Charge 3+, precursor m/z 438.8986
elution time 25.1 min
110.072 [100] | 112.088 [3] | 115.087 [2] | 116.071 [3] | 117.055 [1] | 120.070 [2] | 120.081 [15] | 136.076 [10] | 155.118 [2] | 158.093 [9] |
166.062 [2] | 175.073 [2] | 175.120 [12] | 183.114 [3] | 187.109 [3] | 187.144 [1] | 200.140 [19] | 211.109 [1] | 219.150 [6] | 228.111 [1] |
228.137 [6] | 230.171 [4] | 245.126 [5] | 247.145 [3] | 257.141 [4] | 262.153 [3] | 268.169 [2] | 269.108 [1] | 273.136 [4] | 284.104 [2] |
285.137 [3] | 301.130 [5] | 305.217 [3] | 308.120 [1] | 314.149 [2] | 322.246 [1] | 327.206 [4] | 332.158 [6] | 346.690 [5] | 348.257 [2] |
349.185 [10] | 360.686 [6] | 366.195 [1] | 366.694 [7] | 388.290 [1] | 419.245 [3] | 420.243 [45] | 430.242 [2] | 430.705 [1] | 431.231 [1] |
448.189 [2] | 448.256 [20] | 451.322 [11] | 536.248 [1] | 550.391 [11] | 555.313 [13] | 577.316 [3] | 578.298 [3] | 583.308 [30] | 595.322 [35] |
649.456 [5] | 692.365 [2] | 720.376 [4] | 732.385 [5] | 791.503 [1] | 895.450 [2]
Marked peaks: immonium H at 110.072 | immonium R-NH3 at 112.088 | immonium F at 120.081 | immonium Y at 136.076 | y1-NH3 at 158.093 | int SS at 175.073 | y1 at 175.120 | int VS at 187.109 | int FV-CO at 219.150 | y2-NH3 at 245.126 | int FV at 247.145 | int HF-CO at 257.141 | y2 at 262.153 | int YH-CO at 273.136 | int HF at 285.137 | int YH at 301.130 | whole tag at 305.217 | y3-NH3 at 332.158 | y3 at 349.185 | b3^2 at 360.686 | y6^2 at 366.694 | b1 at 420.243 | y4-H2O at 430.242 | y4-NH3 at 431.231 | y4 at 448.256 | a2 at 555.313 | y5-H2O at 577.316 | y5-NH3 at 578.298 | b2 at 583.308 | y5 at 595.322 | a3 at 692.365 | b3 at 720.376 | y6 at 732.385 | y7 at 895.450
Call: [+304.2071]-DYHFVSSR
Conf.: 99%
Formula: C53[13C]7H88N14[15N]2O17 | Calculated mass: 1313.6689 Da | Share of listed intensity explained: 78% | Bonds covered: 7 of 7 | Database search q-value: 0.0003 | Protein match: Disks large homolog 4 (Dlg4, Q62108) | Protein's organism: Mus musculus | Order not shown by the fragments: none

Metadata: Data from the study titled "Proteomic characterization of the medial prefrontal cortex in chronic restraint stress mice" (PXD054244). Material from Mus musculus was analysed. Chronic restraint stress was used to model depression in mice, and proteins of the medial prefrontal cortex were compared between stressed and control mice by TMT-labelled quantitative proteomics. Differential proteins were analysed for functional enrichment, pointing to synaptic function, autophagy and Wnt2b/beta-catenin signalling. Protein cleavage by trypsin. Instrument: Orbitrap Fusion Lumos.